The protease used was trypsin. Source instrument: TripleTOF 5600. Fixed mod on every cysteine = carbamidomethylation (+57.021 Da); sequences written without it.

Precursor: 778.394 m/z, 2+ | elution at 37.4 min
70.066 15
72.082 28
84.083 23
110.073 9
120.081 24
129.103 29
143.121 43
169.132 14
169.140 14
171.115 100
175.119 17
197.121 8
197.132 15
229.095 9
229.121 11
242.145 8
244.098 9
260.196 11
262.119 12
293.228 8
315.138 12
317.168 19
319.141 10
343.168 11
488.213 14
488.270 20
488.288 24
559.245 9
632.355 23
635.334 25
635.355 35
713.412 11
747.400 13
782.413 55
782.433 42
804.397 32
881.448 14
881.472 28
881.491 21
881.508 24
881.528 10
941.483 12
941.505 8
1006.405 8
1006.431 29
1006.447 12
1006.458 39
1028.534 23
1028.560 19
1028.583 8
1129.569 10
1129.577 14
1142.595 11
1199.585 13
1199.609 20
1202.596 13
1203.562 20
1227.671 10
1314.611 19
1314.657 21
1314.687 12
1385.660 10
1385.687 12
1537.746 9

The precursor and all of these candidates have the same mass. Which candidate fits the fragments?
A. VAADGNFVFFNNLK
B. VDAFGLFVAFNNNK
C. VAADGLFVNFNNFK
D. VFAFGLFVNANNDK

A, i.e. VAADGNFVFFNNLK. b and y ions matched to peaks: 11 for A, 0 for B, 5 for C and 3 for D.

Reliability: 0.99
Peaks accounted for:
- imm(V), 72.082
- imm(F), 120.081
- y1-H2O, 129.103
- b2, 171.115
- y2, 260.196
- int(GNF), 319.141
- y4, 488.288
- y5, 635.355
- y6, 782.413
- y7, 881.491
- y8, 1028.560
- y9, 1142.595
- y10, 1199.609
- y11, 1314.657
- y12, 1385.687